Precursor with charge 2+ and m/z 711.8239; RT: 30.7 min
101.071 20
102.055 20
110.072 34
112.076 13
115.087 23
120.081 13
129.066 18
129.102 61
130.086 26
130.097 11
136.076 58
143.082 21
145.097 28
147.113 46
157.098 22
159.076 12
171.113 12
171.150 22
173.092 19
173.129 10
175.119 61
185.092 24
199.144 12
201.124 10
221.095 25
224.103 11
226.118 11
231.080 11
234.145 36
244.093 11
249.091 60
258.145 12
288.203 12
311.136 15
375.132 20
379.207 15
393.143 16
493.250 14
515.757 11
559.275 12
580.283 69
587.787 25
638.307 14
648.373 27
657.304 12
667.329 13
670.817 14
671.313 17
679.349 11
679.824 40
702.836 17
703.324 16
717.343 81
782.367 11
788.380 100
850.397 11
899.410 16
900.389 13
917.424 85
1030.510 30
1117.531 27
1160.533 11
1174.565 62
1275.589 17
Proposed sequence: M[Oxidation]TGSLEAHSNGFR [0.99]
Modified residues: oxidation on M1
Precursor mass error: -1.8 ppm
Intensity explained: 58%
Backbone bonds with an ion: 11 of 12
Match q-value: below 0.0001
Taxon: Drosophila melanogaster
Measured neutral mass: 1421.633 Da
Order not fixed by the main ion series: G11-F12
Fragment annotation: immonium E 102.055, immonium H 110.072, immonium F 120.081, int(TG) 159.076, int(SL-CO) 173.129, y1 175.119, b2-CH4SO 185.092, int(SL) 201.124, a2 221.095, b2-H2O 231.080, b2 249.091, int(GSL) 258.145, b4-H2O 375.132, y3 379.207, b4 393.143, y4 493.250, y9 2+ 515.757, y10 2+ 559.275, y5 580.283, y11 2+ 587.787, y12 2+ 638.307, p-CH4SO 2+ 679.824, y6 717.343, y7 788.380, y8-H2O 899.410, y8-NH3 900.389, y8 917.424, y9 1030.510, y10 1117.531, y11 1174.565

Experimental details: Species: Drosophila melanogaster. The proteins were cleaved with trypsin. The peptide ions were fragmented by HCD; the mass spectrometer was Q Exactive.